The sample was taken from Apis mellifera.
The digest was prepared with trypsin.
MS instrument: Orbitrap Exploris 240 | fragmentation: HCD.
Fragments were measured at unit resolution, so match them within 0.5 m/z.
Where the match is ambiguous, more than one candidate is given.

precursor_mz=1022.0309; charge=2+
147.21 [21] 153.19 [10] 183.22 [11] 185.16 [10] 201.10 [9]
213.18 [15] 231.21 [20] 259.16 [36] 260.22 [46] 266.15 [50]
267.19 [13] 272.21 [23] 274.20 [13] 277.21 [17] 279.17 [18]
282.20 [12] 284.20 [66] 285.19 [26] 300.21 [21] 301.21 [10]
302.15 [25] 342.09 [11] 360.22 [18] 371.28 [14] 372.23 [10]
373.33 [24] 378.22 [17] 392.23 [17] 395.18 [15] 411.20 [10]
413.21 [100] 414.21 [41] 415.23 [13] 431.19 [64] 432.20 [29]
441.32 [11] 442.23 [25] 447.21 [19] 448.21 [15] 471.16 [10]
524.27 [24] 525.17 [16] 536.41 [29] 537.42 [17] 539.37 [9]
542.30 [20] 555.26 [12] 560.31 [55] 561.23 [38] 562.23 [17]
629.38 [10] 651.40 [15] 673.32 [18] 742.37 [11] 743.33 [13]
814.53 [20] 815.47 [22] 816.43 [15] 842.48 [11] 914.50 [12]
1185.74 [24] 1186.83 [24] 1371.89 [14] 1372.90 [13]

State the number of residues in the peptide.
18 residues long.

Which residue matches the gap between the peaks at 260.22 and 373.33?
The separation is 113.11, consistent with leucine or isoleucine (L/I) at residue mass 113.08.

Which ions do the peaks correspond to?
mz,ion
147.21,y1 +K
260.22,y2 +L
373.33,y3 +L
536.41,y4 +Y
651.40,y5 +D
814.53,y6 +Y
201.10,b2 +(ac)-AS
302.15,b3 +T
431.19,b4 +E
560.31,b5 +E
673.32,b6 +L
183.22,b2-H2O
284.20,b3-H2O
413.21,b4-H2O
542.30,b5-H2O
742.37,b7-H2O
274.20,a3

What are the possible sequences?
(ac)-ASTEELSVSALVYDYLLK
Reliability: 0.99

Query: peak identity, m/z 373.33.
The ion y3 accounts for m/z 373.33: the last 3 residues (LLK), charge 1+.